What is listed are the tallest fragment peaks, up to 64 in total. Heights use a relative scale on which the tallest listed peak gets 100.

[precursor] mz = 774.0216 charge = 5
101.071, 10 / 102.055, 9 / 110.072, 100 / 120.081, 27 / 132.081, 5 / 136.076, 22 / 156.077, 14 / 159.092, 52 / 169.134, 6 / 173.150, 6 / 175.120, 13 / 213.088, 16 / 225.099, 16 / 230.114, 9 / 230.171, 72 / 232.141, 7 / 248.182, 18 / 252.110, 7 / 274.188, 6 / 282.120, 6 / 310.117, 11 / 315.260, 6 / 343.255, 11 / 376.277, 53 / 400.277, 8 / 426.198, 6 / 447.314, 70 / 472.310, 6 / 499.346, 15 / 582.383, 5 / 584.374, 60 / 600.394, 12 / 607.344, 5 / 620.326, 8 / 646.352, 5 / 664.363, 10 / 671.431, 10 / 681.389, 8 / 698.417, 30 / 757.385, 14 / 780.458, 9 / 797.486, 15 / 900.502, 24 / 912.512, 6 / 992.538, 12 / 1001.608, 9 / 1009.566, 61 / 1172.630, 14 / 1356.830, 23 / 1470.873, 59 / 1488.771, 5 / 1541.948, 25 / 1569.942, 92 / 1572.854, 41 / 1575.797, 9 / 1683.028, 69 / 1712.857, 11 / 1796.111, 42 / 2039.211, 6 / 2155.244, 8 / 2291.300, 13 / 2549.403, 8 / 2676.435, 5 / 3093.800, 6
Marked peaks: Q immonium (101.071), H immonium (110.072), Y immonium (136.076), W immonium (159.092), internal-PD (213.088), internal-HS (225.099), internal-TQ (230.114), tag ion (230.171), internal-NH (252.110), internal-GN[Deamidated]H (310.117), a1 (315.260), b1 (343.255), y1 (376.277), b2 (400.277), internal-PDVN (426.198), y2 (447.314), internal-K[TMT6plex]N (472.310), b3 (499.346), b4-H2O (582.383), y3 (584.374), b4 (600.394), b5 (671.431), y4-NH3 (681.389), y4 (698.417), y5-NH3 (780.458), y5 (797.486), b7 (900.502), y6 (912.512), y7-NH3 (992.538), y7 (1009.566), y8 (1172.630), b9 (1356.830), b10 (1470.873), y11 (1488.771), a11 (1541.948), b11 (1569.942), y12 (1575.797), b12 (1683.028), y13 (1712.857), b13 (1796.111), b15 (2039.211), b17 (2291.300), b20-NH3 (2549.403)
Leading candidate: [TMT6plex]-LGVTANDVK[TMT6plex]NVIIWGN[Deamidated]HSSTQYPDVNHAK[TMT6plex]
Match confidence: 95%
Alternatives: nothing close
Formula: C164[13C]12H276N43[15N]3O51
Backbone bonds with an ion: 23 of 28
Source protein: Malate dehydrogenase, cytoplasmic (MDH1, P40925)
Species: Homo sapiens
Precursor neutral mass: 3865.072 Da
Residues the ladder does not order: N6-D7, V8-K9, W14-G15, S19-Q21

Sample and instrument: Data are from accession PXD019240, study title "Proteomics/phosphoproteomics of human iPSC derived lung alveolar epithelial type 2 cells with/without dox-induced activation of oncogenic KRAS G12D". The biological source of the sample is Homo sapiens. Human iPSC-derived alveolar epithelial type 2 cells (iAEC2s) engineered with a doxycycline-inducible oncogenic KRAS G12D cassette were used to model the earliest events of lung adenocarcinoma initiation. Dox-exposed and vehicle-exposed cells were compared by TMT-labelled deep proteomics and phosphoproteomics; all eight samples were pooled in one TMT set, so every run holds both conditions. The sample: strain: iPSC line with NKX2-1 GFP and SFTPC tdTomato reporters; material: iPSC-derived alveolar epithelial type 2 cells; genotype: doxycycline-inducible KRAS G12D in AAVS1; extract: whole proteome; tmt mix: doxycycline vs vehicle. The protein sample was treated with trypsin for digestion. Spectra were acquired on Q Exactive HF-X. Peaks come from MaxQuant's processed lists, in which most multiply charged fragments are given as 1+.